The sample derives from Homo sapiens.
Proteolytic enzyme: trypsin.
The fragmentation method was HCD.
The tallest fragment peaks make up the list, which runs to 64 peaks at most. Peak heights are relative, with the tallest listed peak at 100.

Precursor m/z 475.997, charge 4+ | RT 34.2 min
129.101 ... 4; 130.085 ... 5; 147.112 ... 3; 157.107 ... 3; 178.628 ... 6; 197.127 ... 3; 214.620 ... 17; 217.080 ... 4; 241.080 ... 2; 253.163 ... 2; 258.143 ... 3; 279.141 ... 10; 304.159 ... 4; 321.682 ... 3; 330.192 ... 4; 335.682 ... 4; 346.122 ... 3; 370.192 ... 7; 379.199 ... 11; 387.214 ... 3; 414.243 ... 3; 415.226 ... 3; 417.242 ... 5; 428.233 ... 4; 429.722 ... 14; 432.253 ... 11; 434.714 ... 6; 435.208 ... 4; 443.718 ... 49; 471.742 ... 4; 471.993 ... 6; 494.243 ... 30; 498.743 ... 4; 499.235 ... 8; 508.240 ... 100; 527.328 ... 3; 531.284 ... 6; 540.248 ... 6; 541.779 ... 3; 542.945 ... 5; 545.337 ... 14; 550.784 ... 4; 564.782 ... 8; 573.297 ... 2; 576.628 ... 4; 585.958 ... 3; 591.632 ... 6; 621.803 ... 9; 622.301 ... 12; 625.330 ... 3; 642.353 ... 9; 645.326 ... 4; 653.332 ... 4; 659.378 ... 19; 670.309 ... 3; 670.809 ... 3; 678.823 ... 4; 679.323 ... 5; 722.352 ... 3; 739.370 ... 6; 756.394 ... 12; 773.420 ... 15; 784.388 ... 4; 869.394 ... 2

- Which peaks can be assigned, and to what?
  y1 = 147.11, y3 = 432.25, y4 = 545.34, y5 = 659.38, y5 2+ = 330.19, y6 = 773.42, y6 2+ = 387.21, b2 2+ = 157.11, b3 = 428.23, b3 2+ = 214.62, b4 2+ = 279.14, b5 2+ = 335.68, b6 2+ = 379.20, b7 2+ = 443.72, b8 2+ = 508.24, b9 2+ = 564.78, b10 2+ = 621.80, b11 2+ = 678.82, y1-H2O = 129.10, y1-NH3 = 130.09, y2-H2O = 258.14, y3-H2O = 414.24, y3-NH3 = 415.23, y4-H2O = 527.33, y5-NH3 = 642.35, y5-NH3 2+ = 321.68, y6-NH3 = 756.39, b4-NH3 = 540.25, b5-NH3 = 653.33, b6-H2O 2+ = 370.19, b7-H2O 2+ = 434.71, b7-NH3 2+ = 435.21, b8-H2O 2+ = 499.24, b11-NH3 2+ = 670.31, precursor-NH3 4+ = 471.74, internal SE = 217.08, internal SEE = 346.12, precursor-NH3 4+ isotope = 471.99, b10 2+ isotope = 622.30, b11-NH3 2+ isotope = 670.81, b11 2+ isotope = 679.32

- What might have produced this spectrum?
  RRDELSEEINNLREK - 99%

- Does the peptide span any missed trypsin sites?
  The chain stayed uncut after R1, R2 and R13, which makes 3.

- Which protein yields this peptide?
  Retrotransposon-derived protein PEG10 (PEG10, Q86TG7), residues 5 to 19.

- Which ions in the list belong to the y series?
  y1, y3, y4, y5 and y6.